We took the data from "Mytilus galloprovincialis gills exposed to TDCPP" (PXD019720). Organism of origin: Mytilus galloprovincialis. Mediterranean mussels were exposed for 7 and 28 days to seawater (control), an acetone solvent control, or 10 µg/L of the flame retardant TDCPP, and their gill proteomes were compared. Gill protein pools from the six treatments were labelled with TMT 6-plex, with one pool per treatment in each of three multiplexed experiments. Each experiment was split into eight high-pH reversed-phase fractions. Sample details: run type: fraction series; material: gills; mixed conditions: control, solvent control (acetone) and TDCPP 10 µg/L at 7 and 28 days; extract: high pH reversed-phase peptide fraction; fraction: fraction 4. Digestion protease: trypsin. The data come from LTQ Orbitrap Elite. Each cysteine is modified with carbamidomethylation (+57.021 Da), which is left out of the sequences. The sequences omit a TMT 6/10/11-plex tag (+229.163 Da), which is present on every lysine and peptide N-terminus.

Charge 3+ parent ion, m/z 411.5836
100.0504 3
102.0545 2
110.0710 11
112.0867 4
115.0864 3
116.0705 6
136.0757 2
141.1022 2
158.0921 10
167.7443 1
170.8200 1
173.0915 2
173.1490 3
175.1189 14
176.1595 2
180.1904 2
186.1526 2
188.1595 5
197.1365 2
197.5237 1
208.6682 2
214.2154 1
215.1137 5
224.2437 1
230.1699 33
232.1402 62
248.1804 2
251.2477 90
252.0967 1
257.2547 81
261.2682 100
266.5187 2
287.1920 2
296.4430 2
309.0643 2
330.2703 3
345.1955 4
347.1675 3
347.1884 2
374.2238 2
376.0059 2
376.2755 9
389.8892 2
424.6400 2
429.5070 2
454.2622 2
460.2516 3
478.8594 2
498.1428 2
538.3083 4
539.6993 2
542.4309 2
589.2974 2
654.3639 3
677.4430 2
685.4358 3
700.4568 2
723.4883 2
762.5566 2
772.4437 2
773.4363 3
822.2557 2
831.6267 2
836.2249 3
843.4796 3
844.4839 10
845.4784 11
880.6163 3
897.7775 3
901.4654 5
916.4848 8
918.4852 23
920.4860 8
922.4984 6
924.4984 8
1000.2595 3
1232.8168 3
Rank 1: GKEIDGR (0.99)
Precursor error: -0.0 ppm
Explained intensity: 22%
Species: Mytilus galloprovincialis
Precursor neutral mass: 1231.729 Da
Order not shown by the fragments: none
Annotation: 232.1402 = y2, 230.1699 = tag ion, 175.1189 = y1, 158.0921 = y1-NH3, 215.1137 = y2-NH3, 112.0867 = R-NH3 immonium, 347.1675 = y3, 460.2516 = y4, 102.0545 = E immonium, 589.2974 = y5, 287.1920 = b1